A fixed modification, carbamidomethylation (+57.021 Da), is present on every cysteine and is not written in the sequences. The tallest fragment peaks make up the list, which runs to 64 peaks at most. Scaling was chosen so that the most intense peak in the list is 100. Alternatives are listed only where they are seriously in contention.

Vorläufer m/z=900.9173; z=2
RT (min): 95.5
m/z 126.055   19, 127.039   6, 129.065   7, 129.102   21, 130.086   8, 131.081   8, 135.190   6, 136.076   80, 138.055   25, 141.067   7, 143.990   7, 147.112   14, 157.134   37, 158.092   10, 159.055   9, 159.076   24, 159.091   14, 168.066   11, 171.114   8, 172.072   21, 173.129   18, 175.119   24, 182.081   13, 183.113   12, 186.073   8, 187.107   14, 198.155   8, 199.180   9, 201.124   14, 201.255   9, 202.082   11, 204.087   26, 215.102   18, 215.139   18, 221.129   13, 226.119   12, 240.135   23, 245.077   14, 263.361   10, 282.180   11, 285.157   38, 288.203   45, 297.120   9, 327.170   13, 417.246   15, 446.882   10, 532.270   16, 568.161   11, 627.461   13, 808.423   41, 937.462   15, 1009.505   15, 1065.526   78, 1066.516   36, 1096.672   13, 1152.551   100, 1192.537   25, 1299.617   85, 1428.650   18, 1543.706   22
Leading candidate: GTVDEFSGAEYIDELR
Conf.: secure, 99%
Modifications: none
Calculated monoisotopic mass: 1799.8214 Da
Precursor mass error: -0.7 ppm
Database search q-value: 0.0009
Source protein: Xaa-Pro aminopeptidase 2 (Xpnpep2, B1AVD1)
Protein positions: 390-405
Organism: Mus musculus
Observed mass: 1799.820 Da
Residues whose order the peaks leave open: G1-T2, G8-A9, Y11-I12
Annotation:
m/z 129.065: int(GA)
m/z 131.081: a2
m/z 136.076: imm(Y)
m/z 141.067: b2-18
m/z 158.092: y1-17
m/z 159.076: b2
m/z 173.129: int(TV-28)
m/z 175.119: y1
m/z 183.113: int(TV-18)
m/z 187.107: int(VD-28)
m/z 201.124: int(TV)
m/z 215.102: int(VD)
m/z 240.135: b3-18
m/z 245.077: int(DE)
m/z 288.203: y2
m/z 417.246: y3
m/z 532.270: y4
m/z 808.423: y6
m/z 937.462: y7
m/z 1065.526: y9
m/z 1152.551: y10
m/z 1299.617: y11
m/z 1428.650: y12
m/z 1543.706: y13

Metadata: Material from Mus musculus was analysed. Sample conditions: material: feces. Protease used: trypsin. Mass spectrometer: Q Exactive.